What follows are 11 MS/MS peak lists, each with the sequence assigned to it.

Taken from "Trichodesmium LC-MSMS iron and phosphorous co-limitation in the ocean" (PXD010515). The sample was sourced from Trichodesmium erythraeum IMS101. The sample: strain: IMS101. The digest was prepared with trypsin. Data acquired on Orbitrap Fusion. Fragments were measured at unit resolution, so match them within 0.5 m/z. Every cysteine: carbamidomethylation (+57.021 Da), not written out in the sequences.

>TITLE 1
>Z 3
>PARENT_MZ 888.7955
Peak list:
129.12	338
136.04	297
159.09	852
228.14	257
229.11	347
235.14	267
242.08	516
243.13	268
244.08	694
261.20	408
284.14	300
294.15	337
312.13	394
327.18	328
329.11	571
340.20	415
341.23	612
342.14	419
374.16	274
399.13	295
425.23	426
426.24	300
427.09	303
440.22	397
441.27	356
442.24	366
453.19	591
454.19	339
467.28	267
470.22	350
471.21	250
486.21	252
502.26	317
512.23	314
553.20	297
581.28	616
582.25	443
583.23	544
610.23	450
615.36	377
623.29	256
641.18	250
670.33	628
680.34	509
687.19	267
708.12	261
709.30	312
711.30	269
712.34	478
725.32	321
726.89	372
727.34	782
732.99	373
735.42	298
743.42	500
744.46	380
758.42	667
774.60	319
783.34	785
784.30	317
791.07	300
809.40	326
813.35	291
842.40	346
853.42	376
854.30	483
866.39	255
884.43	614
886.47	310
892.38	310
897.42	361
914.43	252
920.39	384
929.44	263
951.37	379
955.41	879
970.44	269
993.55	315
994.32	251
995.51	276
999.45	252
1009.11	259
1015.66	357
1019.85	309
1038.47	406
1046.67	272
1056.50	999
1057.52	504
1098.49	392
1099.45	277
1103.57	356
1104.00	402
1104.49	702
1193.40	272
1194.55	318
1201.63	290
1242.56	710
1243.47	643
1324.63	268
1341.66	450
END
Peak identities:
y2 +PK	244.08
y5 +SDH	583.23
y6 +S	670.33
y7 +L	783.34
y8 +T	884.43
y9 +A	955.41
y10 +T	1056.50
y11 +W	1242.56
y12 +V	1341.66
y15++ +PMI	842.40
b3 +(pyro)-QEV	340.20
b4 +I	453.19
b5 +Q	581.28
b6 +V	680.34
b8 +SS	854.30
b13++	712.34
y8-H2O	866.39
y12-NH3	1324.63
a3	312.13
Imm-W	159.09
y7 M+1	784.30
y10 M+1	1057.52
y11 M+1	1243.47
Candidate: (pyro)-QEVIQVSSKPMIVWTATLSSDHPK, 99%

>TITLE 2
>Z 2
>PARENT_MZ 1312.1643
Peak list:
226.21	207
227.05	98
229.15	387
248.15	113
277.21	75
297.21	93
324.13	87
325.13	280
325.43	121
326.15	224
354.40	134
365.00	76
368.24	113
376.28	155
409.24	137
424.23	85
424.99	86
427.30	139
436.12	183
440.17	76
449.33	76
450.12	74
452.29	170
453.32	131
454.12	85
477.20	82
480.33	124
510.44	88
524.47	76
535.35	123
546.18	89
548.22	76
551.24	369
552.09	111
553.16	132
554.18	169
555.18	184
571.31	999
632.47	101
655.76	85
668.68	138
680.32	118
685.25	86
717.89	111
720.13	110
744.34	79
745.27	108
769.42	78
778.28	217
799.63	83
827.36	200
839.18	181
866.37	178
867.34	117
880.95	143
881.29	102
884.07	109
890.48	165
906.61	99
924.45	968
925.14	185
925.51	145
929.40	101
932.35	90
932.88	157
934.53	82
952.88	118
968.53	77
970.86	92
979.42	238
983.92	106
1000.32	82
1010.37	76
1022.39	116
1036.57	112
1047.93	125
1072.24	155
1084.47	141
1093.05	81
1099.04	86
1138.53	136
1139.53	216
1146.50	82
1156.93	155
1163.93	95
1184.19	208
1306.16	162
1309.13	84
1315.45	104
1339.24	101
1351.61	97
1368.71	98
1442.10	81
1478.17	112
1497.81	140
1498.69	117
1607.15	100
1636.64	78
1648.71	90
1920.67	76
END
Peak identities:
y5	571.31
y7 +QQ	827.36
y8 +P	924.45
y10 +TL	1138.53
y12 +TE	1368.71
y13 +E	1497.81
b2 +VE	229.15
b3 +F	376.28
b4 +T	477.20
b9-NH3	1010.37
a4	449.33
y13 M+1	1498.69
Candidate: VEFTPEPQVVETETLPQQPNNVK, 90%

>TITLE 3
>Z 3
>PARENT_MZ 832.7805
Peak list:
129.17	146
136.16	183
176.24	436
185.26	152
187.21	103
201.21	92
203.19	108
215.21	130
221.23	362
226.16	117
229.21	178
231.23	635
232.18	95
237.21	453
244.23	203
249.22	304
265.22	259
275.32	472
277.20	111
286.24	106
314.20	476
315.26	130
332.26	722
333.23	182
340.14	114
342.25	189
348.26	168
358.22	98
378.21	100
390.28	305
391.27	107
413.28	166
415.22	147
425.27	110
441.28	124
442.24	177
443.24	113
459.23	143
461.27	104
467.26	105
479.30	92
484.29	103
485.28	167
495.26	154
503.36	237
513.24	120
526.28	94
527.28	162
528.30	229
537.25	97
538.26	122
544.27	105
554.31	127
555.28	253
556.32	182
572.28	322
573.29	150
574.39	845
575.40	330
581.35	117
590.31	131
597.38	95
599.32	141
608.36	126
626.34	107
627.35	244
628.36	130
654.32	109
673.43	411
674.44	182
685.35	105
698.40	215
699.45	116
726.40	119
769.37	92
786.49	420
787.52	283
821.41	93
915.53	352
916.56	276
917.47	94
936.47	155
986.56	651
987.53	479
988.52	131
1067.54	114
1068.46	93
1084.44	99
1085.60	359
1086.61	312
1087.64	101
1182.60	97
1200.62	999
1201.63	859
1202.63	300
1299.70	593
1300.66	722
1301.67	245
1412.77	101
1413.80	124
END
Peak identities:
y2 +KK	275.32
y3 +D	390.28
y4 +I	503.36
y5 +A	574.39
y6 +V	673.43
y7 +L	786.49
y8 +E	915.53
y9 +A	986.56
y10 +V	1085.60
y11 +D	1200.62
y12 +V	1299.70
y13 +L	1412.77
y15++ +NN	821.41
y17++ +TE	936.47
b2 +FT	249.22
b4 +TY	513.24
b5 +L	626.34
b9	1084.44
b4-H2O	495.26
a2	221.23
Imm-Y	136.16
y3 M+1	391.27
y5 M+1	575.40
y6 M+1	674.44
y9 M+1	987.53
y10 M+1	1086.61
y11 M+1	1201.63
Candidate: FTTYLTENNLVDVAELVAIDKK, 99%

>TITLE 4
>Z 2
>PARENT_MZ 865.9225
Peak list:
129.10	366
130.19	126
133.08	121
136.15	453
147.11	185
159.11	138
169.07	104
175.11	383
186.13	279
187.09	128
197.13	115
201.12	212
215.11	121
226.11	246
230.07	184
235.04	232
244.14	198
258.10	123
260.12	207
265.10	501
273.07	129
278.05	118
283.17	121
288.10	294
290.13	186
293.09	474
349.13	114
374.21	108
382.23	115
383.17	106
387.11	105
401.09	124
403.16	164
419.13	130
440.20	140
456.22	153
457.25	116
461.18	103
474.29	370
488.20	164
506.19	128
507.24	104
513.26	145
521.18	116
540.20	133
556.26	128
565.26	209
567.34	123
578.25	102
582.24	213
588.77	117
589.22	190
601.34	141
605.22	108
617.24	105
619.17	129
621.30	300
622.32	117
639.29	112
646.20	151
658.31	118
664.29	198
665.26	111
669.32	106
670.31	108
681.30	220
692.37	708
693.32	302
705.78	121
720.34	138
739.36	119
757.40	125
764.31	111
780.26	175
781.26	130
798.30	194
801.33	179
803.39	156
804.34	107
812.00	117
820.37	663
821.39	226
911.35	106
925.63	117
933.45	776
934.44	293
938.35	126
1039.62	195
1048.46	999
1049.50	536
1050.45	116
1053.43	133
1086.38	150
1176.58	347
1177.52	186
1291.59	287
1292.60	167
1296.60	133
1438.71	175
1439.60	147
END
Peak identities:
y1 +R	175.11
y2 +D	290.13
y3 +L	403.16
y4 +A	474.29
y5 +F	621.30
y6 +A	692.37
y7 +Q	820.37
y8 +L	933.45
y9 +D	1048.46
y10 +K	1176.58
y10++	588.77
y11 +D	1291.59
y12 +F	1438.71
b2 +YE	293.09
b3 +F	440.20
b6 +DKD	798.30
b7 +L	911.35
y2-NH3	273.07
y7-NH3	803.39
b6-H2O	780.26
a2	265.10
y4-H2O or b7++	456.22
y5 M+1	622.32
y6 M+1	693.32
y7 M+1	821.39
y8 M+1	934.44
y9 M+1	1049.50
y10 M+1	1177.52
y11 M+1	1292.60
y12 M+1	1439.60
Candidate: YEFDKDLQAFALDR, 99%

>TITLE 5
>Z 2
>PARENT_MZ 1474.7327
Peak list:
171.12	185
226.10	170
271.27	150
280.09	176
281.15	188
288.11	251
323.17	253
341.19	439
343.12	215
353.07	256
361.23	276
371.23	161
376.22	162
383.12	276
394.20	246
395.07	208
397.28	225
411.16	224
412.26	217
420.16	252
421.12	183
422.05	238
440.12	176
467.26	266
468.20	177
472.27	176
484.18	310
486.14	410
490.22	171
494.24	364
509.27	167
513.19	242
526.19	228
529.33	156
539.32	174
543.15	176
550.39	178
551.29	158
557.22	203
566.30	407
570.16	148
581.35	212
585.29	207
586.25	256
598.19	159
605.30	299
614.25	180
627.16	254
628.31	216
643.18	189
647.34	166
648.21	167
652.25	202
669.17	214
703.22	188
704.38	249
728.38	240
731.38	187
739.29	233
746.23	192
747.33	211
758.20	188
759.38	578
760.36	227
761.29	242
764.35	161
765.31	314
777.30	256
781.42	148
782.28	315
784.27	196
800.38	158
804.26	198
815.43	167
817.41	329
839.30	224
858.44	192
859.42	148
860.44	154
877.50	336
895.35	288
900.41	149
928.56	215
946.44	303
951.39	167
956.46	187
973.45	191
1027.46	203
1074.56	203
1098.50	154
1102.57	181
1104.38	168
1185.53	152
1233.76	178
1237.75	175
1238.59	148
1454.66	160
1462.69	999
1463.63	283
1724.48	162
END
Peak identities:
y3 +TLK	361.23
y4 +E	490.22
y5 +D	605.30
y6 +V	704.38
y7 +I	817.41
y8 +E	946.44
y9 +Q	1074.56
y10 +Y	1237.75
y12 +PQ	1462.69
b3 +DAT	288.11
b8	800.38
y4-H2O	472.27
b5-NH3	486.14
b7-H2O	669.17
b8-H2O	782.28
b9-H2O	895.35
y10 M+1	1238.59
y12 M+1	1463.63
Candidate: DATTNPSLITAAAQMPQYQEIVDETLK, 90%

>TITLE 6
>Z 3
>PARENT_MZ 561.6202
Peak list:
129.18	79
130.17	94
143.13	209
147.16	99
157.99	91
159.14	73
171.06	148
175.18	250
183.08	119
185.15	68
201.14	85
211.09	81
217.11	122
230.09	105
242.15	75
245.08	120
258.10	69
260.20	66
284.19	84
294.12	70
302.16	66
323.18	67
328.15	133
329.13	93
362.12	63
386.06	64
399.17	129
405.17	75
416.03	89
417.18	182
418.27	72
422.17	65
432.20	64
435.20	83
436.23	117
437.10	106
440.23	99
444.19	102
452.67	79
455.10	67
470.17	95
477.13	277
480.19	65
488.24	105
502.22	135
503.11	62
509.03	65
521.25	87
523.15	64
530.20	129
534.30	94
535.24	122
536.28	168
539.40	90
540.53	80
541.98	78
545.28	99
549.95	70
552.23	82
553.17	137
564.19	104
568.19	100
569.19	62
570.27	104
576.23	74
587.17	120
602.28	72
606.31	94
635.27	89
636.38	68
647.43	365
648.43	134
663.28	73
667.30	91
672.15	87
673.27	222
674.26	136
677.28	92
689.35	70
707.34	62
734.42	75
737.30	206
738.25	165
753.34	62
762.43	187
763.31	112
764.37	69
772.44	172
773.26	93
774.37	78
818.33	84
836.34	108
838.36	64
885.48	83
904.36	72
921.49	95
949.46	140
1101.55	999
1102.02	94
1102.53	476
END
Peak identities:
y1 +K	147.16
y2 +M(ox)	294.12
y4 +EE	552.23
y6 +GQ	737.30
y7 +V	836.34
y8 +I	949.46
b2 +AV	171.06
b7	734.42
y1-H2O	129.18
y3-H2O	405.17
y4-NH3	535.24
a2	143.13
y4-H2O or a5	534.30
y11++ or a6	635.27
Candidate: AVFPFTAIVGQEEM(ox)K, 90%

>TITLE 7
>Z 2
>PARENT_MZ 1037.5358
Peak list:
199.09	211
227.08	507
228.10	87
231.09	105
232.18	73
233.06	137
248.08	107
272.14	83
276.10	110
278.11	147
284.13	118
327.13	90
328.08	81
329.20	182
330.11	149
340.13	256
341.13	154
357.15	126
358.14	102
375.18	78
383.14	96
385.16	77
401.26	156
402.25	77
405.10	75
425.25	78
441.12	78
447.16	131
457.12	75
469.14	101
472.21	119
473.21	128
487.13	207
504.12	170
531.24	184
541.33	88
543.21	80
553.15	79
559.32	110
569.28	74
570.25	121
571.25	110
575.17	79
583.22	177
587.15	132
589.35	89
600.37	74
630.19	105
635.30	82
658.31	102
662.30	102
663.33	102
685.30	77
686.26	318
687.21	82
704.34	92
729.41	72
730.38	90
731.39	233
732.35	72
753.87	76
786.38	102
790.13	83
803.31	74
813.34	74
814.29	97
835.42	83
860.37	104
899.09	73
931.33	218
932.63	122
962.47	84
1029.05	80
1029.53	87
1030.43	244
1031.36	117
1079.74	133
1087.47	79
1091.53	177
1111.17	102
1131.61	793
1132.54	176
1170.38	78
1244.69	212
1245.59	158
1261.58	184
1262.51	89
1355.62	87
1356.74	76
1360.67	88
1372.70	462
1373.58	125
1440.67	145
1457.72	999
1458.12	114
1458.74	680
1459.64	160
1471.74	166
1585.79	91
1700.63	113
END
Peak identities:
y3 +LLR	401.26
y5 +FD	663.33
y8 +QGN	962.47
y9 +E	1091.53
y11 +GI	1261.58
y12 +V	1360.67
y13 +P	1457.72
y13++	729.41
y16++ +PEI	899.09
b2 +YN	278.11
b3 +P	375.18
b4 +E	504.12
b7 +IPV	813.34
y3-H2O	383.14
y13-NH3	1440.67
b3-H2O	357.15
b4-NH3	487.13
b5-NH3	600.37
a5	589.35
a6	686.26
y11 M+1	1262.51
Candidate: YNPEIPVGIEQGNFDLLR, 99%

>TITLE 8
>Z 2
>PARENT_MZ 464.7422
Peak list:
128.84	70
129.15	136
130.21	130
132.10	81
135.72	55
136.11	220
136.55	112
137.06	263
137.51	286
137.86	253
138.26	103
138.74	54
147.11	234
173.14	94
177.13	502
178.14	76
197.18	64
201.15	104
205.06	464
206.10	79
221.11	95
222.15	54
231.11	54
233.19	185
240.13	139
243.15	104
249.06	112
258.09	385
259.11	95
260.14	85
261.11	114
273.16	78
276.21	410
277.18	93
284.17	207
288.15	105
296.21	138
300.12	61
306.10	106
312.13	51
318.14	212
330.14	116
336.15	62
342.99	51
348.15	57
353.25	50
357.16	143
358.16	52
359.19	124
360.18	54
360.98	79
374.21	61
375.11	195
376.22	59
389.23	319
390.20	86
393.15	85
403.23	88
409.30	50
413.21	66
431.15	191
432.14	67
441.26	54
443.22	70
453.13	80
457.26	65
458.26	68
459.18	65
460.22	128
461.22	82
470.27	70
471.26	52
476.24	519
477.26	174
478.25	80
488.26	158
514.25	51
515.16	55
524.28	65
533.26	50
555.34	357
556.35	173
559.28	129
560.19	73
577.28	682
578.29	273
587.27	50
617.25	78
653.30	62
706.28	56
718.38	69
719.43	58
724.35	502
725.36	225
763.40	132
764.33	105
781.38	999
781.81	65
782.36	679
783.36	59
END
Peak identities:
y1 +K	147.11
y2 +E	276.21
y3 +L	389.23
y4 +S	476.24
y5 +T	577.28
y6 +F	724.35
y7 +G	781.38
b2 +FG	205.06
b4 +FT	453.13
b6 +SL	653.30
y2-H2O	258.09
y4-H2O	458.26
y5-H2O	559.28
y6-H2O	706.28
y7-H2O	763.40
a2	177.13
y3 M+1	390.20
y4 M+1	477.26
y5 M+1	578.29
y6 M+1	725.36
Candidate: FGFTSLEK, 99%

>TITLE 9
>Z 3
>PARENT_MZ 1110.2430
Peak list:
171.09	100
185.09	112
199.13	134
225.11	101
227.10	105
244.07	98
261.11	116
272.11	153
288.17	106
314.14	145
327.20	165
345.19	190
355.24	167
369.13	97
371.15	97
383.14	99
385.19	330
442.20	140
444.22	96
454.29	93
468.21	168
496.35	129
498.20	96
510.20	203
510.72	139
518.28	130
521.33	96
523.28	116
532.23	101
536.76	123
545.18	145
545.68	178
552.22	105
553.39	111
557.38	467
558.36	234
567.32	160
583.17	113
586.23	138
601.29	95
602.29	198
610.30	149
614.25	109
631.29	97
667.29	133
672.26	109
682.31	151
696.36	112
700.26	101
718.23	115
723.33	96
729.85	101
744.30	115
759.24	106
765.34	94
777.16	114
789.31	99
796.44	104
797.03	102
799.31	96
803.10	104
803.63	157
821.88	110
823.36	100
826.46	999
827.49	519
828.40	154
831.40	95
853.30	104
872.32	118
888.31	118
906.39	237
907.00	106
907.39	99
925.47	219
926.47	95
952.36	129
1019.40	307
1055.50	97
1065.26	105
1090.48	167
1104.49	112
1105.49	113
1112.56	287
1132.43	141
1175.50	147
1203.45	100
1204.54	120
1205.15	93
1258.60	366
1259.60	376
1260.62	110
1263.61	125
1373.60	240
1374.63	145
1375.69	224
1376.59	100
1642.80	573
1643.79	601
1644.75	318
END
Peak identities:
y2 +LR	288.17
y3 +G	345.19
y4 +V	444.22
y5 +L	557.38
y6 +D	672.26
y8 +PG	826.46
y9 +V	925.47
y12 +FGE	1258.60
y13 +D	1373.60
y16 +PTA	1642.80
y16++	821.88
b8	906.39
b9 +I	1019.40
b9++	510.20
b10 +L	1132.43
b11++ +A	602.29
y3-H2O	327.20
b8-H2O	888.31
b13++ or y14++	723.33
y8 M+1	827.49
y9 M+1	926.47
y13 M+1	1374.63
y16 M+1	1643.79
Candidate: FSGNKDQEILAELGAIPTADFGEVPGDLVGLR, 99%

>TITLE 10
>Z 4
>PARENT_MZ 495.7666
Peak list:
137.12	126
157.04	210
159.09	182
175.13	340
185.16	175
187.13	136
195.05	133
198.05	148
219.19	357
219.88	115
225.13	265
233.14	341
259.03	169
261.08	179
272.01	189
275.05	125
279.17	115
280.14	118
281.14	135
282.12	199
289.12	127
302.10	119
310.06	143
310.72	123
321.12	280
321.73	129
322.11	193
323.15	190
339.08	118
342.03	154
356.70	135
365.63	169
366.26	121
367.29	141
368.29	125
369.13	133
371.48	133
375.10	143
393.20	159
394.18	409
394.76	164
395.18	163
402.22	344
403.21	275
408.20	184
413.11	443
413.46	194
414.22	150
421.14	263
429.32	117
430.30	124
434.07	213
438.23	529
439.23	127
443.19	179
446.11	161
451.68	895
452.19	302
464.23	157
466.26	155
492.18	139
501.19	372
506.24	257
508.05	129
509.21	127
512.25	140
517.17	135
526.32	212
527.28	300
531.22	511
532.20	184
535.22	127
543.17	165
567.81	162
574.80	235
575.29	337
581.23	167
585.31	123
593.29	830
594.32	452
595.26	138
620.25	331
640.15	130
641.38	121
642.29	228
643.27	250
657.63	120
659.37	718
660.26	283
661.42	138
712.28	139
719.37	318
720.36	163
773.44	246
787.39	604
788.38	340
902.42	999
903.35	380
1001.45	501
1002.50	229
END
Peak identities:
y1 +R	175.13
y3 +AF	393.20
y4 +L	506.24
y5 +S	593.29
y7 +GH	787.39
y7++	394.18
y8 +D	902.42
y8++	451.68
y9 +V	1001.45
y9++	501.19
y10++ +F	574.80
b4	438.23
b5 +P	535.22
b7 +IA	719.37
y1-H2O	157.04
b4 M+1	439.23
b7 M+1	720.36
y7 M+1	788.38
y8 M+1	903.35
y9 M+1	1002.50
Candidate: VNHSPIALFVDGHSLAFR, 99%

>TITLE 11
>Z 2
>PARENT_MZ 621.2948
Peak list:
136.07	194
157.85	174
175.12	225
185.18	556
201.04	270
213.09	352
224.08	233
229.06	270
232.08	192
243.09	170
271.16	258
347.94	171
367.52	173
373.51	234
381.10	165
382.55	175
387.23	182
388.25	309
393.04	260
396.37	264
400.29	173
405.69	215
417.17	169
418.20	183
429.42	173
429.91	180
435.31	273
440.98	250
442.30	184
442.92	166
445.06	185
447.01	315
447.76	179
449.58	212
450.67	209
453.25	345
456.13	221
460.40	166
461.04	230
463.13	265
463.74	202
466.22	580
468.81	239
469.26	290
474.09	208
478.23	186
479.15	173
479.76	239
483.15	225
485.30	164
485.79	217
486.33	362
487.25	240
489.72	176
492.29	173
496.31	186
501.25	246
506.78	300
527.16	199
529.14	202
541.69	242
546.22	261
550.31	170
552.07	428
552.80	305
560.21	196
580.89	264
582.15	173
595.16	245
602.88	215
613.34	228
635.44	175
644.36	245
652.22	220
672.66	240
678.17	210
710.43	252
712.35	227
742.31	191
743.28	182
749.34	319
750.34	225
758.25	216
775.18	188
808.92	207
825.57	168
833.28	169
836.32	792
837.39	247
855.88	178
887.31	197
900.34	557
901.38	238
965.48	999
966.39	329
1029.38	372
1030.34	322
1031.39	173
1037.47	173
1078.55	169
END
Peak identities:
y1 +R	175.12
y4 +AGY	466.22
y5 +E	595.16
y6 +M(ox)	742.31
y8 +SA	900.34
y9 +E	1029.38
b2 +VL	213.09
b7-H2O	758.25
a2	185.18
Imm-Y	136.07
y8 M+1	901.38
Candidate: VLESAM(ox)EAGYR, 90%